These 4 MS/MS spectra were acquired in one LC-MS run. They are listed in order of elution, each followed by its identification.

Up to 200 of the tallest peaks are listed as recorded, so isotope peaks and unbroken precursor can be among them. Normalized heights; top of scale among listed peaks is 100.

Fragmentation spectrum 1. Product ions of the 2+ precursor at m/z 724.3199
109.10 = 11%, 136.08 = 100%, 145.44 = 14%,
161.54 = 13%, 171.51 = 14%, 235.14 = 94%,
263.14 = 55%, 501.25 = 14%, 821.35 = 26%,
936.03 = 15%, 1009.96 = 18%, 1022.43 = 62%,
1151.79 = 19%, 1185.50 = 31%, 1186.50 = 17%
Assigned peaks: 821.35 is y8+ | 1022.43 is y10+ +SN | 1185.50 is y11+ +Y | 263.14 is b2+ +VY | 235.14 is a2+ | 136.08 is imm. Y | 1186.50 is y11+ 13C
Matches:
1. VYYSNSGSEANEK | 90%
Mods: none; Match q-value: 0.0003

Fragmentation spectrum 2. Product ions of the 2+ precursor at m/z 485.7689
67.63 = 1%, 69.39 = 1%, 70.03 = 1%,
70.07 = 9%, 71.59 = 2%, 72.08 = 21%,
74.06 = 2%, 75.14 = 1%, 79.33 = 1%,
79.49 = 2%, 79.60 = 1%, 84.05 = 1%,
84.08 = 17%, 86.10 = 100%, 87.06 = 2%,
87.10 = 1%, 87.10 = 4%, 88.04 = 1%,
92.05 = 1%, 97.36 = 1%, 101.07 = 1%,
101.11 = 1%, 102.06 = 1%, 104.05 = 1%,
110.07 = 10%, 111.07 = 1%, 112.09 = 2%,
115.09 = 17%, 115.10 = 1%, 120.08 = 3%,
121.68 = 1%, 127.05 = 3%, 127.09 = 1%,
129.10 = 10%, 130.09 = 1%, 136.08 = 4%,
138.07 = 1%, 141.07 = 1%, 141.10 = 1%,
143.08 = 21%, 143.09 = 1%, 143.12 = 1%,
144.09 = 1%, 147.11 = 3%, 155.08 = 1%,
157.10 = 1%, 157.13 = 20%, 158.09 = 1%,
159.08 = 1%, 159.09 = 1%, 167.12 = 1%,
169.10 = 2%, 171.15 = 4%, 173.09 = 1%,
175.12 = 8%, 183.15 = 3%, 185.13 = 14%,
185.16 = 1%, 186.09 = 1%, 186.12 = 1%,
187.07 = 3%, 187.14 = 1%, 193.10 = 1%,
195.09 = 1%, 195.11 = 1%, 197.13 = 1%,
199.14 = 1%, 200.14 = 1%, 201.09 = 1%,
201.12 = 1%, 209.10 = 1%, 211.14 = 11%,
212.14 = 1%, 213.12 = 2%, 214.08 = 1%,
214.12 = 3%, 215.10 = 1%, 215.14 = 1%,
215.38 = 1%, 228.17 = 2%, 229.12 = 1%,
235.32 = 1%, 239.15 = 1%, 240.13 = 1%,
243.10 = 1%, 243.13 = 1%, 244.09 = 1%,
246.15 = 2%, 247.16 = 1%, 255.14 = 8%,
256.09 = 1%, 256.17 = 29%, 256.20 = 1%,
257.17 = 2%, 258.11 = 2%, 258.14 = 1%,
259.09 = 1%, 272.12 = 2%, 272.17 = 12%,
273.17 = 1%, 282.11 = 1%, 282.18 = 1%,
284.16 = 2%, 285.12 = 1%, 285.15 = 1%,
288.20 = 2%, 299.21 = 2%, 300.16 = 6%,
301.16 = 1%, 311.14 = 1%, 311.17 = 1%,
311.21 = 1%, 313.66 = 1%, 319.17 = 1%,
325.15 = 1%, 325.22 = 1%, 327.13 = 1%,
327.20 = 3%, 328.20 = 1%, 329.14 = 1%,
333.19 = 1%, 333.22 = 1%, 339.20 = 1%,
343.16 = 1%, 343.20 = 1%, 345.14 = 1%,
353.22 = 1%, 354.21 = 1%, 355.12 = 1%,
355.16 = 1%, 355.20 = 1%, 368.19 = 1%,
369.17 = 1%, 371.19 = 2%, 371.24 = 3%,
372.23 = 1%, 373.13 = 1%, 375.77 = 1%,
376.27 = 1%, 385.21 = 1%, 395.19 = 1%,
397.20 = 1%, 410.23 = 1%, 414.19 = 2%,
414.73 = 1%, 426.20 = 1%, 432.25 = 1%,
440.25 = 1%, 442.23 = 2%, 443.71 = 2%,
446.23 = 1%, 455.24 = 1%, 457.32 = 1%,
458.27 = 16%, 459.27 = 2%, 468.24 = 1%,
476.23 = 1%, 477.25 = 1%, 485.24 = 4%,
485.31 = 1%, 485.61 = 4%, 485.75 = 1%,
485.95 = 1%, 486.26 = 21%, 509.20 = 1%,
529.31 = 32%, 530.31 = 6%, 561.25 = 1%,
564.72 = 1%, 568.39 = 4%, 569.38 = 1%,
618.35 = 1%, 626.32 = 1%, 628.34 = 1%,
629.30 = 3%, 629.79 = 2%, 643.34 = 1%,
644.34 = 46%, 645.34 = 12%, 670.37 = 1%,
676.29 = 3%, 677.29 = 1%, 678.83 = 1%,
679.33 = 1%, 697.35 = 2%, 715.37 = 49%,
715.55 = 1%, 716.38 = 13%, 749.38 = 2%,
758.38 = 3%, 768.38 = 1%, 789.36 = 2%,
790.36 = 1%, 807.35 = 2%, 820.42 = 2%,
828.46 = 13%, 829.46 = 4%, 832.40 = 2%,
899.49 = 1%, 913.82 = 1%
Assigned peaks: 175.12 is y1+ +R | 272.17 is y2+ +P | 371.24 is y3+ +V | 458.27 is y4+ +S | 529.31 is y5+ +A | 644.34 is y6+ +D | 715.37 is y7+ +A | 828.46 is y8+ +L | 899.49 is y9+ +A | 143.08 is b2+ +AA | 256.17 is b3+ +L | 327.20 is b4+ +A | 442.23 is b5+ +D | 158.09 is y1-NH3+ | 255.14 is y2-NH3+ | 354.21 is y3-NH3+ | 115.09 is a2+ | 228.17 is a3+ | 299.21 is a4+ | 141.07 is int AS-H2O | 157.13 is int AL-CO | 159.08 is int AS | 185.13 is int AL | 187.07 is int AD | 197.13 is int VP | 240.13 is int ASV-H2O | 258.11 is int ADA | 258.14 is int ASV | 284.16 is int SVP | 300.16 is int LAD | 345.14 is int ADAS | 355.20 is int ASVP | 371.19 is int ALAD | 70.07 is imm. P | 72.08 is imm. V | 86.10 is imm. L/I | 88.04 is imm. D | 112.09 is imm. R-NH3 | 87.10 is imm. L/I 13C | 144.09 is b2+ 13C | 257.17 is b3+ 13C | 273.17 is y2+ 13C | 530.31 is y5+ 13C | 645.34 is y6+ 13C | 716.38 is y7+ 13C | 829.46 is y8+ 13C
Matches:
1. AALADASVPR | 99%
Mods: none; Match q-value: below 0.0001

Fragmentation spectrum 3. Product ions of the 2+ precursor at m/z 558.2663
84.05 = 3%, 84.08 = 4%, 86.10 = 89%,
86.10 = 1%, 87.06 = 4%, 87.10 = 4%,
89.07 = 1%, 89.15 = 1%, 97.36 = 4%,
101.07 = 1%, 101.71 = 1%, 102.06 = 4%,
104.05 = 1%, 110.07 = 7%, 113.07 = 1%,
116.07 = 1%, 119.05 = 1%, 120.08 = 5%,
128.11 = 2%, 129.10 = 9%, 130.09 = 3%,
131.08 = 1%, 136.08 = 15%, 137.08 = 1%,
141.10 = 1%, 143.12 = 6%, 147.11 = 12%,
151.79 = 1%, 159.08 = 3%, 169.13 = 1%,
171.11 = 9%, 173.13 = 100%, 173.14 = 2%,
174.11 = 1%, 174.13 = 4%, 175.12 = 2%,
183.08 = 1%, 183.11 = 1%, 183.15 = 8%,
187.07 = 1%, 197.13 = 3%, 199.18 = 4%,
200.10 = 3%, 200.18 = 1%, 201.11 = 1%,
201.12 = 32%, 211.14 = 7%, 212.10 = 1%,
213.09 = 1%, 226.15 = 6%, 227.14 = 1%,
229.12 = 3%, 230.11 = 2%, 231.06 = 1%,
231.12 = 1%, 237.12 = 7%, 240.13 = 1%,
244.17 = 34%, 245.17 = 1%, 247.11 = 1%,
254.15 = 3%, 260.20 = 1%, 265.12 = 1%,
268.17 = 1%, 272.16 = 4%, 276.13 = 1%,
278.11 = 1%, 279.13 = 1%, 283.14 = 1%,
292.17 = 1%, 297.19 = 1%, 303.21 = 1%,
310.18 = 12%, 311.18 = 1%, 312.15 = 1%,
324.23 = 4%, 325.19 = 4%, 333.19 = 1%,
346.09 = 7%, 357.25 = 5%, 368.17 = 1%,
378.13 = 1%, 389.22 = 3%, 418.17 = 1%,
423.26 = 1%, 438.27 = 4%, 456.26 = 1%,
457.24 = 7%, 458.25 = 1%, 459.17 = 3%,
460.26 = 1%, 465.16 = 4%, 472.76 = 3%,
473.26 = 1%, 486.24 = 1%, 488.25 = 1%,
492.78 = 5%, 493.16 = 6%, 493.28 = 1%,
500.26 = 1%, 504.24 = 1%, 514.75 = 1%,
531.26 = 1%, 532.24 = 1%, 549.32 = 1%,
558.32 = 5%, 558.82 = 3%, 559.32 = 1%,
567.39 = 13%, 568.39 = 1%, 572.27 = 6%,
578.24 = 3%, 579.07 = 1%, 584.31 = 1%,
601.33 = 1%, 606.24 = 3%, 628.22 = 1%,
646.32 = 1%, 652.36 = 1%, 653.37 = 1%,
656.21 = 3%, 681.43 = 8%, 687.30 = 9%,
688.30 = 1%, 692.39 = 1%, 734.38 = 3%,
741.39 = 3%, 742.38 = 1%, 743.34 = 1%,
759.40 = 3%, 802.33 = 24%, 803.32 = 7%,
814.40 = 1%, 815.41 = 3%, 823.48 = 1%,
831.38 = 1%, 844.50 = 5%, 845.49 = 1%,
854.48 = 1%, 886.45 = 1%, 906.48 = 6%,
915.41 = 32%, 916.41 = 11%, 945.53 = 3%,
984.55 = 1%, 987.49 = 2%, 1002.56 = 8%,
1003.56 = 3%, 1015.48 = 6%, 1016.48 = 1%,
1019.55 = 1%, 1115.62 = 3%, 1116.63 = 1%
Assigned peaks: 147.11 is y1+ +K | 310.18 is y2+ +Y | 457.24 is y3+ +F | 572.27 is y4+ +D | 687.30 is y5+ +D | 802.33 is y6+ +D | 915.41 is y7+ +I | 514.75 is y8++ +L | 201.12 is b2+ +SL | 129.10 is y1-H2O+ | 130.09 is y1-NH3+ | 292.17 is y2-H2O+ | 183.11 is b2-H2O+ | 173.13 is a2+ | 229.12 is int ID | 231.06 is int DD | 346.09 is int DDD | 378.13 is int DDF | 459.17 is int IDDD | 493.16 is int DDDF | 84.08 is imm. K-NH3 | 86.10 is imm. L/I | 120.08 is imm. F | 136.08 is imm. Y | 87.10 is imm. L/I 13C | 137.08 is imm. Y 13C | 174.13 is a2+ 13C | 458.25 is y3+ 13C | 688.30 is y5+ 13C | 803.32 is y6+ 13C | 916.41 is y7+ 13C
Matches:
1. SLIDDDFYK | 99%
Mods: none; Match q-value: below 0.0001
Probably mixed in: LGTYNPLLPK (2+), giving 171.11 is b2+ | 244.17 is y2+ | 272.16 is b3+ | 357.25 is y3+ | 567.39 is y5+ | 646.32 is b6+ | 681.43 is y6+ | 759.40 is b7+ | 1002.56 is y9+

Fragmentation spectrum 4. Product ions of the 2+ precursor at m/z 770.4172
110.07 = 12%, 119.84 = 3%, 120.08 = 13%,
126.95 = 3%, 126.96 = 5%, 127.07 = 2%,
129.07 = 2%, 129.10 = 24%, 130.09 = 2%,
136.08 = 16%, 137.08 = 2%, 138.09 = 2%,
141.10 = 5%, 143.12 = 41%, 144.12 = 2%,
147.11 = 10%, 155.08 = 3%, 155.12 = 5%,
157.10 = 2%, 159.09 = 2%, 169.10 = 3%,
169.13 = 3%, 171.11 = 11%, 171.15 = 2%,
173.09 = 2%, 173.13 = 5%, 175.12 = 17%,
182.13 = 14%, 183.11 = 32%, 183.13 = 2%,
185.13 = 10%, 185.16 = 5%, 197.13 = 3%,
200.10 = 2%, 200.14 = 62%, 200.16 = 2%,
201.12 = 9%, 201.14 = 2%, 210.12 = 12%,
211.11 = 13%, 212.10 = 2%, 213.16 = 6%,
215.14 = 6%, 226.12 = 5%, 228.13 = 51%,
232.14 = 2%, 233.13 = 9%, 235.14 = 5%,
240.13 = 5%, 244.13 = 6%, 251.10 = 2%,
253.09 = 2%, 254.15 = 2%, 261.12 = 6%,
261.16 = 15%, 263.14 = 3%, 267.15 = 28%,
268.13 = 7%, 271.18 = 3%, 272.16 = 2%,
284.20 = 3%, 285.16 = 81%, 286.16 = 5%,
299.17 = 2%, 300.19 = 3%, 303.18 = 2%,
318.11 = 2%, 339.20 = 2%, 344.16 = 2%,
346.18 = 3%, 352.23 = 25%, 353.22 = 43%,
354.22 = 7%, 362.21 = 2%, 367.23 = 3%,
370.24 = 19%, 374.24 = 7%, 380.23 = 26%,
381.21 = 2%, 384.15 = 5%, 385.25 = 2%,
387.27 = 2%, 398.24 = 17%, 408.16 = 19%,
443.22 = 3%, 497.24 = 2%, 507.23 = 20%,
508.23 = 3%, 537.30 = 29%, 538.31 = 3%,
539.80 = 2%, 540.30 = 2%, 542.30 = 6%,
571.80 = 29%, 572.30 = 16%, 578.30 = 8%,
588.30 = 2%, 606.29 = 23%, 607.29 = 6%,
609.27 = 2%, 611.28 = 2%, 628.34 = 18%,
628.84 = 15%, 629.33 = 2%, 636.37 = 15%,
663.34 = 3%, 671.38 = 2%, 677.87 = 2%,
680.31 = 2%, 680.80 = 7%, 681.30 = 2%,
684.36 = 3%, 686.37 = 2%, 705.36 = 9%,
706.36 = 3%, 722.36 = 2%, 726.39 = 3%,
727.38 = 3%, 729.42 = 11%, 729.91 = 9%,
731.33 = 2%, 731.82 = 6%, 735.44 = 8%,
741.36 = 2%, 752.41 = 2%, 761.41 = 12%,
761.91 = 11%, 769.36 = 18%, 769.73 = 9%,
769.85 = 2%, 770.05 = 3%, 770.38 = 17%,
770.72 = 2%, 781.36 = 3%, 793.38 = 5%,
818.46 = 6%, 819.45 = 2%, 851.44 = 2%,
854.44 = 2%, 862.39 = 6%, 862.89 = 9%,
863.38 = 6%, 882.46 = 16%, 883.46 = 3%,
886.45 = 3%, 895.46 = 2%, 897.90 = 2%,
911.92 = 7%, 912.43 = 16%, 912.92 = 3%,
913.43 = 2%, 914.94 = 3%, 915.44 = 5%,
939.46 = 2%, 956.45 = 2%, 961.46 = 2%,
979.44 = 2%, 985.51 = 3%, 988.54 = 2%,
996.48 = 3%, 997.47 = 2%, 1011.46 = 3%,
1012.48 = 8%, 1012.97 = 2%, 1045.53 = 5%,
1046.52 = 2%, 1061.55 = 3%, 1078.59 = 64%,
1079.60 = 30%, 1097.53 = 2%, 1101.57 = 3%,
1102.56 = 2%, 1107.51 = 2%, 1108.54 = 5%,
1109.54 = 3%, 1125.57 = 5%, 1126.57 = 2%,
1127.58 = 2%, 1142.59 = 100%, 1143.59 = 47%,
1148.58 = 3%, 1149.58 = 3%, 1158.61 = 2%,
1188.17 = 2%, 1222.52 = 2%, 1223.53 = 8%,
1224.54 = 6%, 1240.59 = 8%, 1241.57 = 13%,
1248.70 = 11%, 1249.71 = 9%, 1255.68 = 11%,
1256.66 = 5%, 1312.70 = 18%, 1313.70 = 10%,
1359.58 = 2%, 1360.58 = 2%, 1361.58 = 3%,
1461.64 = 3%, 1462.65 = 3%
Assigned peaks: 147.11 is y1+ +K | 261.16 is y2+ +N | 374.24 is y3+ +L | 537.30 is y4+ +Y | 636.37 is y5+ +V | 735.44 is y6+ +V | 1045.53 is y8+ +YM[Oxidation] | 1142.59 is y9+ +P | 571.80 is y9++ | 1255.68 is y10+ +I | 628.34 is y10++ | 1312.70 is y11+ +G | 228.13 is b2+ +QV | 285.16 is b3+ +G | 398.24 is b4+ +I | 129.10 is y1-H2O+ | 130.09 is y1-NH3+ | 244.13 is y2-NH3+ | 1078.59 is y9-CH4SO+ | 1125.57 is y9-NH3+ | 539.80 is y9-CH4SO++ | 1248.70 is y11-CH4SO+ | 210.12 is b2-H2O+ | 211.11 is b2-NH3+ | 267.15 is b3-H2O+ | 268.13 is b3-NH3+ | 380.23 is b4-H2O+ | 381.21 is b4-NH3+ | 886.45 is b8-H2O+ | 985.51 is b9-H2O+ | 1148.58 is b10-H2O+ | 200.14 is a2+ | 370.24 is a4+ | 761.41 is prec-H2O++ | 157.10 is int VG | 233.13 is int PY-CO | 235.14 is int VY-CO | 261.12 is int PY | 263.14 is int VY | 346.18 is int M[Oxidation]VV | 362.21 is int VVY | 367.23 is int VGIP | 408.16 is int PYM[Oxidation] | 507.23 is int PYM[Oxidation]V | 606.29 is int PYM[Oxidation]VV | 769.36 is int PYM[Oxidation]VVY | 136.08 is imm. Y | 137.08 is imm. Y 13C | 201.14 is a2+ 13C | 286.16 is b3+ 13C | 508.23 is int PYM[Oxidation]V 13C | 538.31 is y4+ 13C | 540.30 is y9-CH4SO++ 13C | 572.30 is y9++ 13C | 607.29 is int PYM[Oxidation]VV 13C | 628.84 is y10++ 13C | 761.91 is prec-H2O++ 13C | 1046.52 is y8+ 13C | 1079.60 is y9-CH4SO+ 13C | 1126.57 is y9-NH3+ 13C | 1127.58 is y9-NH3+ 13C2 | 1143.59 is y9+ 13C | 1149.58 is b10-H2O+ 13C | 1249.71 is y11-CH4SO+ 13C | 1313.70 is y11+ 13C
Matches:
1. QVGIPYM[Oxidation]VVYLNK | 99%
Mods: oxidation on M7; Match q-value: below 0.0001
Probably mixed in: IGITVVYVTHDQGEALTMSDR (3+), giving 171.11 is b2+ | 175.12 is y1+ | 284.20 is b3+ | 385.25 is b4+ | 609.27 is y5+ | 793.38 is y7+ | 979.44 is y9+ | 1107.51 is y10+

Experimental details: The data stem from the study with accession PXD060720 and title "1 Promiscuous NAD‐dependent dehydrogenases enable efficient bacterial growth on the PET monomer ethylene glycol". The sample was taken from Paracoccus denitrificans SD1. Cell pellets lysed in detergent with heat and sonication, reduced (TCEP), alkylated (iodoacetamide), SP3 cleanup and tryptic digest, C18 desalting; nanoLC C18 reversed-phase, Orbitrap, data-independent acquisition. enzyme=trypsin. Fragmentation by HCD; spectra measured on Orbitrap Exploris 480.